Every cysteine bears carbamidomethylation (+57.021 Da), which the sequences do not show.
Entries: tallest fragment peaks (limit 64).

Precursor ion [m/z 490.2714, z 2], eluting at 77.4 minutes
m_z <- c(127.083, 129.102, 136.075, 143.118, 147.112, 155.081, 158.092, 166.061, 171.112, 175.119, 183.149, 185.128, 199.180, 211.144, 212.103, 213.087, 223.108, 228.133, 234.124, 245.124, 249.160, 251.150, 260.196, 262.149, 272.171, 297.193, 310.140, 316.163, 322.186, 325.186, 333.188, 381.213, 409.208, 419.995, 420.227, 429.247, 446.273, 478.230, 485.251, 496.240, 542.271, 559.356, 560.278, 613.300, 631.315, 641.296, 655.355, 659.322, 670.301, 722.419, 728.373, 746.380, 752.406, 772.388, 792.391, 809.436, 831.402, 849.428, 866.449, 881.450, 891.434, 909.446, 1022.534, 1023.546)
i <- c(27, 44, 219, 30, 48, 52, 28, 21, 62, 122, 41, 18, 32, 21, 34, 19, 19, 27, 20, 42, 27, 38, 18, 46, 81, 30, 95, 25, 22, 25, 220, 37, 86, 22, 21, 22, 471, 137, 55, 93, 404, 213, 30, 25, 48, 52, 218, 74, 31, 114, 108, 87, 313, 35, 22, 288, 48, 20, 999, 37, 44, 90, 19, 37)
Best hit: IGGPLGYFR
Chance of being right: 0.99
Error: -0.5 ppm | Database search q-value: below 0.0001
Fragment annotation: 175.119 (y1), 322.186 (y2), 485.251 (y3), 542.271 (y4), 655.355 (y5), 752.406 (y6), 809.436 (y7), 866.449 (y8), 171.112 (b2), 228.133 (b3), 325.186 (b4), 158.092 (y1-NH3), 849.428 (y8-NH3), 143.118 (a2), 297.193 (a4), 155.081 (int(GP)), 183.149 (int(PL-CO)), 211.144 (int(PL)), 212.103 (int(GGP)), 136.075 (immonium Y)
Likely interfering peptide: IHPPDVSYILASR (3+, m/z 489.94): 251.150 (b2), 262.149 (y2), 333.188 (y3), 446.273 (y4), 559.356 (y5), 560.278 (b5), 722.419 (y6), 746.380 (b7), 909.446 (b8), 1022.534 (b9), 1023.546 (y9)

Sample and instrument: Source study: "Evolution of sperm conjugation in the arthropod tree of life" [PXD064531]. Recorded for this sample: organism: Cuerna striata; material: spermatostyles (pooled from several males); extract: SDS-PAGE gel slice, in-gel tryptic digest; fraction: gel slice 2. Proteins were proteolysed with trypsin. The instrument in this experiment was Orbitrap Fusion Lumos.